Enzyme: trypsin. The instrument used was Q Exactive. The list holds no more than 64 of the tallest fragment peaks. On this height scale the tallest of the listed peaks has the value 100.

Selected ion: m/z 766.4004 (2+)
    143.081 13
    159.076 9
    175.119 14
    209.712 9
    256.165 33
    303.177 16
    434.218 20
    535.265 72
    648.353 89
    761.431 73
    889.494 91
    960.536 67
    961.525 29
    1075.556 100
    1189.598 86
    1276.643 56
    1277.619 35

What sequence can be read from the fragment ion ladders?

The 2+ precursor at m/z 766.4004 corresponds to a neutral mass of 1530.786 Da.

Start at 19.018 (water plus a proton) and follow the y series from the C-terminus:
y1 175.119: +156.101 = R
y ion 303.177: +128.058 = perhaps Q, or A + G (order unknown)
y ion 434.218: +131.041 = M
y ion 535.265: +101.047 = T
y ion 648.353: +113.088 = L/I
y ion 761.431: +113.078 = L/I
y ion 889.494: +128.063 = Q
y ion 960.536: +71.042 = A
y ion 1075.556: +115.020 = possibly D
y ion 1189.598: +114.042 = N
y ion 1276.643: +87.045 = S
MH+ minus the last y ion: 255.15 = perhaps R + V (order unknown)

b ions: N-terminus first, starting mass one proton (1.007):
b2 143.081: +142.074 = possibly A + A
b3 256.165: +113.084 = L/I

So far the sequence reads [gap 142.074]LSN[gap 115.020]AQLLTM[gap 128.058]R, with masses in place of the unread parts. L stands for leucine or isoleucine, which have the same mass.

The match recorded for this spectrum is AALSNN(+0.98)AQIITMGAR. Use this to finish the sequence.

142.074 = AA (calculated 142.074)
115.020 = N(+0.98) (calculated 115.027)
128.058 = GA (calculated 128.059)
Calculated mass 1530.782 Da; observed 1530.786 Da.

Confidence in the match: 95%
Identified fragments: b2 at 143.08, y1 at 175.12, b3 at 256.17, y3 at 303.18, y4 at 434.22, y5 at 535.27, y6 at 648.35, y7 at 761.43, y8 at 889.49, y9 at 960.54, y10 at 1075.56, y11 at 1189.60, y12 at 1276.64